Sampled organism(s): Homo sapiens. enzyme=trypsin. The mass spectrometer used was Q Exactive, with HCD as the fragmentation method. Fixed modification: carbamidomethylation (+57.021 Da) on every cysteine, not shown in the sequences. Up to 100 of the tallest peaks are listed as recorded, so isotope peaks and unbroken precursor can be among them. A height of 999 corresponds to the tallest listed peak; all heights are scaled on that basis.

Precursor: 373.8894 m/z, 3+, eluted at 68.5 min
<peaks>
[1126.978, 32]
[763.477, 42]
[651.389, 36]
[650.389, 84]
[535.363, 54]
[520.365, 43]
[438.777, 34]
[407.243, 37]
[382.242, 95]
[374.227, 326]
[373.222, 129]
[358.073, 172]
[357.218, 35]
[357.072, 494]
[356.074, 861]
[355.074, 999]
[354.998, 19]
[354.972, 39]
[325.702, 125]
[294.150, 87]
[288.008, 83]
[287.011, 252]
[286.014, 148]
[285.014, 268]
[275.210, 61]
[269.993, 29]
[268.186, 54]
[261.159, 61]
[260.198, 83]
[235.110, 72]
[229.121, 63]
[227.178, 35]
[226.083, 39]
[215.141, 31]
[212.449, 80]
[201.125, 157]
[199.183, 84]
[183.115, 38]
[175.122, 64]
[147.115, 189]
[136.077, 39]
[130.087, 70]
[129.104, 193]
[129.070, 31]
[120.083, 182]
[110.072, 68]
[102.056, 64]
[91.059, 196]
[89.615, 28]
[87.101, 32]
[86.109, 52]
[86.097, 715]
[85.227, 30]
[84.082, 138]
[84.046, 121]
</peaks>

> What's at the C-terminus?
K, that is, lysine.

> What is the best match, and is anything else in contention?
1. DQLIYNLLK, probability 95%

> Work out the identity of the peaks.
84.05 Imm-Q-NH3, 84.08 Imm-K-NH3, 86.10 Imm-L/I, 87.10 Imm-L/I+i, 129.10 y1-H2O, 130.09 y1-NH3, 136.08 Imm-Y, 147.12 y1, 226.08 b2-H2O, 260.20 y2, 325.70 y5(2+), 382.24 y6(2+), 438.78 y7(2+), 650.39 y5, 651.39 y5+i, 763.48 y6

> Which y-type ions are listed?
y1, y2, y5, y6 and y7.

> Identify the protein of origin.
L-lactate dehydrogenase A chain (LDHA, P00338), residues 6 to 14.

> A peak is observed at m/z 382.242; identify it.
Peak at m/z 382.242, assigned y6(2+): the last 6 residues (IYNLLK), charge 2+.

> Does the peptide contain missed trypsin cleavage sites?
Zero missed sites.